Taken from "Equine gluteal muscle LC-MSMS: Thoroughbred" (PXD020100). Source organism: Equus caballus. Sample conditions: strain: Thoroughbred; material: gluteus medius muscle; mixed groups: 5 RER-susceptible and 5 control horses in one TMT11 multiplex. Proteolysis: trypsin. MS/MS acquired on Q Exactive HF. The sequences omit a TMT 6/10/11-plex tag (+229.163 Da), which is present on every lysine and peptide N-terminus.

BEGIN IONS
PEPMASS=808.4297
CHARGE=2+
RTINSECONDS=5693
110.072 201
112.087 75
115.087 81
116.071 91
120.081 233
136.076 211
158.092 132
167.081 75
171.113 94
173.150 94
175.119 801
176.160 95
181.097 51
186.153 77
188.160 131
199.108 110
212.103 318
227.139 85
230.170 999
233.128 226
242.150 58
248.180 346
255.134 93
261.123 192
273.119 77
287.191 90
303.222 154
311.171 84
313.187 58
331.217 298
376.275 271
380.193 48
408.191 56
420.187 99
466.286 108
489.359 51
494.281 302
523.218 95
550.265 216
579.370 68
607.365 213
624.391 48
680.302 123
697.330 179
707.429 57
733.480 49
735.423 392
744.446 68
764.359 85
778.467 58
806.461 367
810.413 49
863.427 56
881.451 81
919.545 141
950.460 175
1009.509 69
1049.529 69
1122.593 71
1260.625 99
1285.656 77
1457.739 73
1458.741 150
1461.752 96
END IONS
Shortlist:
  TYLQALPYFDR (confidence 0.99)
Modifications: only the fixed ones; Molecular formula: C74[13C]4H115N16[15N]O20; Error: -9.9 ppm; Backbone bonds with an ion: 7 of 10; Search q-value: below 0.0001; Neutral mass: 1614.845 Da; Residues the ladder does not order: P7-D10
Interpreted peaks: 175.119 [y1+]; 697.330 [y5+]; 810.413 [y6+]; 881.451 [y7+]; 1009.509 [y8+]; 1122.593 [y9+]; 1285.656 [y10+]; 331.217 [b1+]; 494.281 [b2+]; 607.365 [b3+]; 735.423 [b4+]; 806.461 [b5+]; 919.545 [b6+]; 158.092 [y1-NH3+]; 273.119 [y2-NH3+]; 420.187 [y3-NH3+]; 680.302 [y5-NH3+]; 303.222 [a1+]; 466.286 [a2+]; 579.370 [a3+]; 707.429 [a4+]; 778.467 [a5+]; 233.128 [internal PY-CO]; 242.150 [internal LQ]; 261.123 [internal PY]; 313.187 [internal LQA]; 408.191 [internal PYF]; 523.218 [internal PYFD]; 112.087 [imm R-NH3]; 120.081 [imm F]; 136.076 [imm Y]; 230.170 [whole tag]